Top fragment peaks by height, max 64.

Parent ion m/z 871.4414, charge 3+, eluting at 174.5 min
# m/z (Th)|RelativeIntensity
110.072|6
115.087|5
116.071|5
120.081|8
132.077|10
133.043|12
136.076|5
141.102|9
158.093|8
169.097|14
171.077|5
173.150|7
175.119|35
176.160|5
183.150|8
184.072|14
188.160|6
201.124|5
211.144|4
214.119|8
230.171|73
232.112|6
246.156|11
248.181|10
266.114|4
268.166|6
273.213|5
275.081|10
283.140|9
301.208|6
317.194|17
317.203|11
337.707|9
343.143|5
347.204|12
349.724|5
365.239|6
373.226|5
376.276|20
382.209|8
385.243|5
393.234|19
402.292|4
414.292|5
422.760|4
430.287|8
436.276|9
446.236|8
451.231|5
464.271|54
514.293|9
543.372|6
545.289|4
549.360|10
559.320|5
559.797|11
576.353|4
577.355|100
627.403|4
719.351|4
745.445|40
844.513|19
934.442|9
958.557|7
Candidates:
1. [TMT6plex]-YAIPAVNC[Carbamidomethyl]VTSSSVNTC[Carbamidomethyl]LEAAR (99%)
PTMs: a TMT 6/10/11-plex tag on the N-terminus, carbamidomethylation on C8 and carbamidomethylation on C17
Molecular formula: C107[13C]4H183N30[15N]O37S2
Calculated mass: 2611.2937 Da
Share of listed intensity explained: 68%
Backbone bonds with an ion: 13 of 21
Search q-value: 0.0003
Residues the ladder does not order: P4-A5, C8-V14, N15-T16
Ion assignments: 133.043 (imm. C(cam)), 136.076 (imm. Y), 141.102 (internal PA-CO), 158.093 (y1-NH3), 169.097 (internal PA), 175.119 (y1), 183.150 (internal IP-CO), 201.124 (internal VT), 211.144 (internal IP), 214.119 (internal VN), 230.171 (whole tag), 246.156 (y2), 268.166 (internal PAV), 275.081 (internal NC[Carbamidomethyl]), 317.194 (y3), 365.239 (a1), 382.209 (internal PAVN), 393.234 (b1), 436.276 (a2), 446.236 (y4), 464.271 (b2), 549.360 (a3), 559.320 (y5), 577.355 (b3), 719.351 (y6), 745.445 (b5), 844.513 (b6), 934.442 (y8), 958.557 (b7)

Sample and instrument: Species of origin: Emiliania huxleyi. Protease: trypsin. Spectra were recorded on Q Exactive HF using HCD fragmentation.